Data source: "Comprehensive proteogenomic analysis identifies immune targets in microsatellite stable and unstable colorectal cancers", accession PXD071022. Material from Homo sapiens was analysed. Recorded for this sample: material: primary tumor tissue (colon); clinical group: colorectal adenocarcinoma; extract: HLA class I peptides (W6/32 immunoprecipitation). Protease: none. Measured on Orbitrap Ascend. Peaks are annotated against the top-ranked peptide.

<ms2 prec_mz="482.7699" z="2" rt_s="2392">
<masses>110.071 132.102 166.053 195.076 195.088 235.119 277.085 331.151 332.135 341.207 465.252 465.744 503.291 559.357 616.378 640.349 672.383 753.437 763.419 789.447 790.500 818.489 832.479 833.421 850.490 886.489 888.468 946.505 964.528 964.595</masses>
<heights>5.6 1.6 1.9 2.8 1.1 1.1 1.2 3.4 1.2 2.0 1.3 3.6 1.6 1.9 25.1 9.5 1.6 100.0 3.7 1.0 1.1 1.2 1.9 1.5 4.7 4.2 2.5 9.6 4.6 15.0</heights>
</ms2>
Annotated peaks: 132.102 is y1 +L | 559.357 is y5 | 616.378 is y6 +G | 753.437 is y7 +H | 850.490 is y8 +P | 832.479 is y8-H2O | 195.076 is b2-NH3 | 331.151 is b3-H2O | 332.135 is b3-NH3 | 964.528 is parent | 195.088 is int HG | 235.119 is int PH | 110.071 is imm H
Call: NPHGARLSL
P(correct): 99%
Monoisotopic mass: 963.5250 Da | Precursor error: +0.2 ppm | Share of listed intensity explained: 71% | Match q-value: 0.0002 | From protein: Tetratricopeptide repeat protein 4 (TTC4, O95801) | Organism: Homo sapiens | Observed mass: 963.525 Da | Residues whose order the peaks leave open: A5-S8